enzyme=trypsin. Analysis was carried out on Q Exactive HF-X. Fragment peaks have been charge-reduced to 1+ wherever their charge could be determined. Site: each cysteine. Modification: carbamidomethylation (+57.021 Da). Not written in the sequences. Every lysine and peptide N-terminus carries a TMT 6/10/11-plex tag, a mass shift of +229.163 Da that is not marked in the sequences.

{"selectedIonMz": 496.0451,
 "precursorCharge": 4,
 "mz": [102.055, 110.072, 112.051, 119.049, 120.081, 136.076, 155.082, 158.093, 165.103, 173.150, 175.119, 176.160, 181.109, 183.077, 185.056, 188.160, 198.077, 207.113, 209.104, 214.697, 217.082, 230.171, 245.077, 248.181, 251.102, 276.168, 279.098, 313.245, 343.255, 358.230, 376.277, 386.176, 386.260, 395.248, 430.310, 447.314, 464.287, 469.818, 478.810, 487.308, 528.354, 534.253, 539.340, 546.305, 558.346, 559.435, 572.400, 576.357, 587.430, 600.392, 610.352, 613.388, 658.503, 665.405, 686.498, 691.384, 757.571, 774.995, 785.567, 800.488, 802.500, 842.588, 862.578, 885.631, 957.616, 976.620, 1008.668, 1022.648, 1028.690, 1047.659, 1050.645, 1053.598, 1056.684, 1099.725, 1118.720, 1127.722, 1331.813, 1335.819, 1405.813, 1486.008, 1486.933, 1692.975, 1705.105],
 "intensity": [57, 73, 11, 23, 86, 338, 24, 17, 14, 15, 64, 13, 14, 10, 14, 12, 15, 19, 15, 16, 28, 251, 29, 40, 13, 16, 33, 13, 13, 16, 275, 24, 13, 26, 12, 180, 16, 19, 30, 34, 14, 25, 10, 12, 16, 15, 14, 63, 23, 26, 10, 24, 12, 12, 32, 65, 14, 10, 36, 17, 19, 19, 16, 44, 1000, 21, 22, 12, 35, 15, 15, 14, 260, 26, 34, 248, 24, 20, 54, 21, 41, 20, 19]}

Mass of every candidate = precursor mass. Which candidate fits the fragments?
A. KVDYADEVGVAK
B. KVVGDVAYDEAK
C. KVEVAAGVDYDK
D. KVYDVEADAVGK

KVVGDVAYDEAK, labeled B. Number of matched b and y ions: 4 for A, 12 for B, 4 for C and 3 for D.

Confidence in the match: 99%
Annotation: 957.616 is b5; 136.076 is imm Y; 376.277 is y1; 1056.684 is b6; 230.171 is tag ion; 1127.722 is b7; 447.314 is y2; 691.384 is y4; 576.357 is y3; 102.055 is imm E; 1405.813 is b9; 785.567 is b3; 1028.690 is a6; 279.098 is int(YD); 686.498 is b2; 245.077 is int(DE); 217.082 is int(DE-CO); 1099.725 is a7; 587.430 is b1; 842.588 is b4; 558.346 is y3-H2O; 559.435 is a1; 757.571 is a3; 251.102 is int(YD-CO); 658.503 is a2